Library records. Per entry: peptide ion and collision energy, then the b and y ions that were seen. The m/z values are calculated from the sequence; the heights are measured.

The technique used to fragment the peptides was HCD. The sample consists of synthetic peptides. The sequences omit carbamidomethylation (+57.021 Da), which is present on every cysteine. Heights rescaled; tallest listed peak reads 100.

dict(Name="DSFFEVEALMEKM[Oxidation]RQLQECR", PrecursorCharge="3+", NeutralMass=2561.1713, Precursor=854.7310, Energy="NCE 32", masses=np.array([175.119,203.066,335.150,350.135,464.192,495.251,497.203,568.769,592.251,626.246,632.816,697.337,705.335,725.314,762.858,819.400,833.393,854.357,854.918,919.440,925.394,968.974,1033.495,1038.478,1107.029,1180.563]), heights=np.array([21,43,61,92,4,5,32,7,5,26,16,16,5,7,31,35,10,1,65,100,3,87,96,2,59,8]), label=["y1","b2","y2","b3","y3","y7(2+)","b4","y8(2+)","y4","b5","y9(2+)","y10(2+)","y5","b6","y11(2+)","y12(2+)","y6","b7","y13(2+)","y14(2+)","b8","y15(2+)","y16(2+)","b9","y17(2+)","y18(2+)"])

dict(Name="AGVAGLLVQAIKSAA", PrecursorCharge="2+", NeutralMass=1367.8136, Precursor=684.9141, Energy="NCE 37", masses=np.array([129.066,161.092,228.134,299.171,356.193,469.277,560.340,561.356,582.361,681.429,688.399,787.467,809.488,900.551,1070.657]), heights=np.array([6,15,100,15,19,21,18,4,18,5,11,13,3,6,4]), label=["b2","y2","b3","b4","b5","b6","y6","b12(2+)","b7","b8","y7","y8","b9","y9","y11"])

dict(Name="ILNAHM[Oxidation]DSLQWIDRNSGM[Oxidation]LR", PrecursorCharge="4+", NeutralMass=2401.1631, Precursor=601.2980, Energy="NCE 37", masses=np.array([175.119,227.175,288.203,341.218,425.222,482.735,492.260,539.277,549.314,579.292,632.317,637.644,687.991,693.335,696.346,696.350,726.006,752.888,763.700,796.404,811.377,849.436,853.918,855.425,898.409,927.435,964.463]), heights=np.array([61,47,14,8,62,18,8,58,12,12,100,15,14,23,52,52,8,19,10,39,16,11,60,19,29,24,28]), label=["y1","b2","y2","b3","y7(2+)","y8(2+)","y4","y9(2+)","b5","y5","y10(2+)","b16(3+)","y17(3+)","y6","y11(2+)","b6","y18(3+)","y12(2+)","y19(3+)","y13(2+)","b7","y7","y14(2+)","b14(2+)","b8","y15(2+)","y8"])